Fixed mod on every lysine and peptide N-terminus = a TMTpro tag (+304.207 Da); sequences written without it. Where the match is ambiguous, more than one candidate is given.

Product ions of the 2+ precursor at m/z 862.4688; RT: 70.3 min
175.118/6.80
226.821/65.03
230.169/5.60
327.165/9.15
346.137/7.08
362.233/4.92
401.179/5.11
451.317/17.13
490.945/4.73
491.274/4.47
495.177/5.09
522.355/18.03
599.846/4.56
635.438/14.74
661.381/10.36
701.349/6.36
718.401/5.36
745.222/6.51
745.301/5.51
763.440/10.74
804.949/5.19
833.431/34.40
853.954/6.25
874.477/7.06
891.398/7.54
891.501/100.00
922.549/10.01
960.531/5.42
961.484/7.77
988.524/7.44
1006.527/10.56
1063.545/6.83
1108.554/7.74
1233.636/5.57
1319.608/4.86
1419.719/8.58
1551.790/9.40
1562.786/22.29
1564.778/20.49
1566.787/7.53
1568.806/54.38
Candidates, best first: {"GEGLGN(deam)QFLTNIR": "secure"}
Monoisotopic mass: 1722.9225 Da | Mass error: +0.3 ppm | Share of listed intensity explained: 41% | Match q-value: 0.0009 | Neutral mass: 1722.923 Da
Interpreted peaks:
  175.118 y1+
  362.233 b1+
  491.274 b2+
  661.381 b4+
  718.401 b5+
  763.440 y6+
  833.431 b6+
  853.954 parent-NH3++
  874.477 y7-NH3+
  891.501 y7+
  961.484 b7+
  988.524 y8-H2O+
  1006.527 y8+
  1063.545 y9+
  1108.554 b8+

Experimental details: Digestion of the proteins employed trypsin. Instrument for these spectra: Orbitrap Fusion Lumos.